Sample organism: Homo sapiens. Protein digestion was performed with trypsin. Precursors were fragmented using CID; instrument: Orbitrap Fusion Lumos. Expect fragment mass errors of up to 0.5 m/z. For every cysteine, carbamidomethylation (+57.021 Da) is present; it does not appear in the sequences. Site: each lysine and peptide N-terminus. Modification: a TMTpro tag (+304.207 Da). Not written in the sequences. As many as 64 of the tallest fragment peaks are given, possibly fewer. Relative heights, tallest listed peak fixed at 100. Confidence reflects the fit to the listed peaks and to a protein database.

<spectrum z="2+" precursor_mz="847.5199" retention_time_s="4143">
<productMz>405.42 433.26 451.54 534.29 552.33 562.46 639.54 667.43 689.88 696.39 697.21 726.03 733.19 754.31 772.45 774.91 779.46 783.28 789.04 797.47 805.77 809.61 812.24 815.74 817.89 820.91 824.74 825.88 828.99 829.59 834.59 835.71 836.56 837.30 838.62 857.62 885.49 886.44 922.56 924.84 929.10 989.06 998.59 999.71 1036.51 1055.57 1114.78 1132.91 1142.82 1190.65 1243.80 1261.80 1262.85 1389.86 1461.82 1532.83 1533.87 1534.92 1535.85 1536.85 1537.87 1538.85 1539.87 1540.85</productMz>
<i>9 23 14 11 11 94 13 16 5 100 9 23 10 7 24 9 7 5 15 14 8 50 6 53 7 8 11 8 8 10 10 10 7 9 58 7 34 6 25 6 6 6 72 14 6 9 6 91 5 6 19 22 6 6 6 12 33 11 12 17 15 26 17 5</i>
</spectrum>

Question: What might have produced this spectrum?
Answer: QEPLLIGSTK - high, 99%

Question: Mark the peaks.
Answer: 405.42 -> a1 or y5 2+, 433.26 -> b1, 451.54 -> y1, 534.29 -> a2 or y2-H2O, 552.33 -> y2, 562.46 -> b2, 639.54 -> y3, 696.39 -> y4, 697.21 -> y4 isotope, 754.31 -> b4-H2O, 772.45 -> b4, 809.61 -> y5, 838.62 -> parent-H2O 2+, 857.62 -> a5, 885.49 -> b5, 886.44 -> b5 isotope, 922.56 -> y6, 998.59 -> b6, 999.71 -> b6 isotope, 1055.57 -> b7, 1132.91 -> y8, 1142.82 -> b8, 1243.80 -> b9, 1261.80 -> y9, 1262.85 -> y9 isotope

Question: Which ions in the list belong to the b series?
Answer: b1, b2, b4, b5, b6, b7, b8 and b9.

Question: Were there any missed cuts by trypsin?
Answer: Missed sites: 0.

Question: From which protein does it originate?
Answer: Fatty acid synthase (FASN, P49327), residues 317 to 326.